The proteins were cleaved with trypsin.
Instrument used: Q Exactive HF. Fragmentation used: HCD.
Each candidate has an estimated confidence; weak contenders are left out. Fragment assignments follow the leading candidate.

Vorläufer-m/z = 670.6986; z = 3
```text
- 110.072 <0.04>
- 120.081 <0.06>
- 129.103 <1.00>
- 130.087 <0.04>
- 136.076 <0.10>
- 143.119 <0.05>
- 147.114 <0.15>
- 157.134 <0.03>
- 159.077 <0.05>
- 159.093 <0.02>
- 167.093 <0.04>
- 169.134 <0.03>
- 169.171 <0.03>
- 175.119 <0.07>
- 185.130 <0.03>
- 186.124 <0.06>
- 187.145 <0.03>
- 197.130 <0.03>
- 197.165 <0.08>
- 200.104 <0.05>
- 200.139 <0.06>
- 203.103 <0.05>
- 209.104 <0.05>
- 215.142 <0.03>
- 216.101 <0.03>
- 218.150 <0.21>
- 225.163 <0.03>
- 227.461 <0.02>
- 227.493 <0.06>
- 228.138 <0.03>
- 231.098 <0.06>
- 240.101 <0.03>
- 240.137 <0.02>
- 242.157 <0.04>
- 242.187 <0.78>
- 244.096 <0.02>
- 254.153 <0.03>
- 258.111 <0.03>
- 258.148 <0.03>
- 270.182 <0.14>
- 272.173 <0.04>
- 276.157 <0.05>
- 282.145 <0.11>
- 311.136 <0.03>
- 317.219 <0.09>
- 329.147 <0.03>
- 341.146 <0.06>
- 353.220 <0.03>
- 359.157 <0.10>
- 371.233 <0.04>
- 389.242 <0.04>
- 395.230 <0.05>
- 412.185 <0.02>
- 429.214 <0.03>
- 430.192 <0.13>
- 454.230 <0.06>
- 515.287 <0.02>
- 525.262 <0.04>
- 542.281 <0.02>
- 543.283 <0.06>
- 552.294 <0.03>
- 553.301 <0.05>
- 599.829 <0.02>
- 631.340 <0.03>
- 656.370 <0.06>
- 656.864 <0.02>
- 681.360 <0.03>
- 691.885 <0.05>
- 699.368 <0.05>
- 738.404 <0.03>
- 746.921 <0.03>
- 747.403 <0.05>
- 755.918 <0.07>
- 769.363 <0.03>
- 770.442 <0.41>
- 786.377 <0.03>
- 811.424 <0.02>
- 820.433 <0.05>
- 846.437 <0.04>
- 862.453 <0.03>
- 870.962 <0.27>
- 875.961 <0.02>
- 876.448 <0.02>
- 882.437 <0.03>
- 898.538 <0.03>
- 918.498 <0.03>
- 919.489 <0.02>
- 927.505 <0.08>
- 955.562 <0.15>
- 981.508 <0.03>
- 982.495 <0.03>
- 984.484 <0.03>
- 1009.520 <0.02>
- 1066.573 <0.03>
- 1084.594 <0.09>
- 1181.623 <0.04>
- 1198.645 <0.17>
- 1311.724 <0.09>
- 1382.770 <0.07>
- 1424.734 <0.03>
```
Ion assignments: 147.114 = y1 +K, 218.150 = y2 +A, 317.219 = y3 +V, 770.442 = y7, 898.538 = y8 +K, 955.562 = y9 +G, 1084.594 = y10 +E, 1198.645 = y11 +N, 599.829 = y11²⁺, 1311.724 = y12 +L, 656.370 = y12²⁺, 1382.770 = y13 +A, 691.885 = y13²⁺, 755.918 = y14²⁺ +Q, 820.433 = y15²⁺ +E, 870.962 = y16²⁺ +T, 927.505 = y17²⁺ +L, 270.182 = b2 +(cam)-VL, 371.233 = b3 +T, 699.368 = b6 +EQA, 130.087 = y1-NH3, 200.139 = y2-H2O, 1181.623 = y11-NH3, 746.921 = y14-H2O²⁺, 747.403 = y14-NH3²⁺, 811.424 = y15-H2O²⁺, 862.453 = y16-NH3²⁺, 918.498 = y17-H2O²⁺, 353.220 = b3-H2O, 681.360 = b6-H2O, 129.103 = a1, 242.187 = a2, 157.134 = int. AL-CO, 185.130 = int. AL, 186.124 = int. GK, 187.145 = int. LT-CO, 197.130 = int. LT-H2O, 200.104 = int. QA, 203.103 = int. TE-CO, 215.142 = int. LT, 231.098 = int. TE, 244.096 = int. NE, 258.111 = int. EQ, 311.136 = int. EQA-H2O, 329.147 = int. EQA, 341.146 = int. PEN, 359.157 = int. TEQ, 430.192 = int. TEQA, 454.230 = int. PENI, 553.301 = int. PENIV
Call: (cam)-VLTEQALNEGKPENIVAK
Assignment confidence: 80%
Other candidates: something else, 20%
Observed mass: 2009.074 Da